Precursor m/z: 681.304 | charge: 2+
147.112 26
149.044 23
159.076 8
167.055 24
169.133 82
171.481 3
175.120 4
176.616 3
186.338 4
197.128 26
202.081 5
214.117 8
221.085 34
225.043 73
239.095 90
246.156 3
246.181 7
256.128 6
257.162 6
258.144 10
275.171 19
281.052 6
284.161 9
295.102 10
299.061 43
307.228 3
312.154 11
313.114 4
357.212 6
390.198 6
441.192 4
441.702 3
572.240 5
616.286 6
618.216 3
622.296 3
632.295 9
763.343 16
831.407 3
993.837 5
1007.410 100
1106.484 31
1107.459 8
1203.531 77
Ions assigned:
- y1, 147.112
- b2, 159.076
- b3, 256.128
- y2-H2O, 257.162
- y2-NH3, 258.144
- y2, 275.171
- internal-PVD, 312.154
- y3, 390.198
- internal-PVDEM, 572.240
- y5, 632.295
- y6, 763.343
- y8, 1007.410
- y9, 1106.484
- y10, 1203.531
Candidates:
1. SAPVDEMNQDQK [very high]
Elemental formula: C54H88N16O23S
Monoisotopic mass: 1360.5929 Da
Bonds covered: 8 of 11
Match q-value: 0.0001
Neutral mass: 1360.593 Da
Order taken from the database: S1-A2, D5-E6, N8-Q9

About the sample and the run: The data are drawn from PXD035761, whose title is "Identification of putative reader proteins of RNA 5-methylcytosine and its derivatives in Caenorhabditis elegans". Sample origin: Caenorhabditis elegans. Sample details: material: whole worm lysate, RNA bait pulldown; time: gravid adult; medium: NGM plates with E. coli HB101. Proteins were cut into peptides with trypsin. The data come from Q Exactive. The peak lists were processed by MaxQuant, which moves fragments of known charge to their 1+ m/z.